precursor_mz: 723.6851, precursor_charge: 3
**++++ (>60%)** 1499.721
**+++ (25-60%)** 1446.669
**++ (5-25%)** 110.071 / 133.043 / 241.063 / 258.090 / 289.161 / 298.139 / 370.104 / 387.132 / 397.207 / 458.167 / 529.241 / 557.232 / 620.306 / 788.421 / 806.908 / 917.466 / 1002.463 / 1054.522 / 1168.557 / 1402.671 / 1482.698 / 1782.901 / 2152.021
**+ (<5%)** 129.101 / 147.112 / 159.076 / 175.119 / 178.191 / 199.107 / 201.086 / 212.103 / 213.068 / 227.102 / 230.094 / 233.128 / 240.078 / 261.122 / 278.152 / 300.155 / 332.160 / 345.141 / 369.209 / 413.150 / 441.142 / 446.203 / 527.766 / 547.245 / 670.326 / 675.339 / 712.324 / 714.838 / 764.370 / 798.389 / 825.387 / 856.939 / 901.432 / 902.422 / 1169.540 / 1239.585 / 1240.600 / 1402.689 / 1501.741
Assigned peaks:
110.07 → immonium H
133.04 → a1+
175.12 → y1+
199.11 → int. PE-CO
201.09 → int. EA
227.10 → int. PE
230.09 → a2+
233.13 → int. PY-CO
240.08 → b2-H2O+
258.09 → b2+
261.12 → int. PY
289.16 → y2+
298.14 → int. PEA
300.16 → int. EAV
332.16 → int. PYA
387.13 → b3+
397.21 → int. PEAV
446.20 → int. PYAN
458.17 → b4+
527.77 → y8++
529.24 → y4-H2O+
547.25 → y4+
557.23 → b5+
620.31 → y10++
670.33 → b6+
675.34 → y5+
788.42 → y6+
798.39 → y13-NH3++
806.91 → y13++
917.47 → y7+
1054.52 → y8+
1168.56 → y9+
1239.59 → y10+
1402.67 → y11+
1482.70 → y12-NH3+
1499.72 → y12+
1782.90 → y15+
Sequence: C[Carbamidomethyl]PEAVIPYANHELKEENR
How sure: 0.99
Molecular formula: C93H145N27O31S
Precursor mass error: +0.7 ppm
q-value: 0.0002
Order not shown by the fragments: C1-P2

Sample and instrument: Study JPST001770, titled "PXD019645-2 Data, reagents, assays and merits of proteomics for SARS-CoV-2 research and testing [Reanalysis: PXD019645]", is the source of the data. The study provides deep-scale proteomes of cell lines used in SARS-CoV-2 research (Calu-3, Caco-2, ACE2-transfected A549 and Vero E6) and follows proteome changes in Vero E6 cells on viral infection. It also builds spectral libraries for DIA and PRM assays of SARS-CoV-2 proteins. Proteins were cut into peptides with trypsin. Run on Orbitrap Fusion Lumos.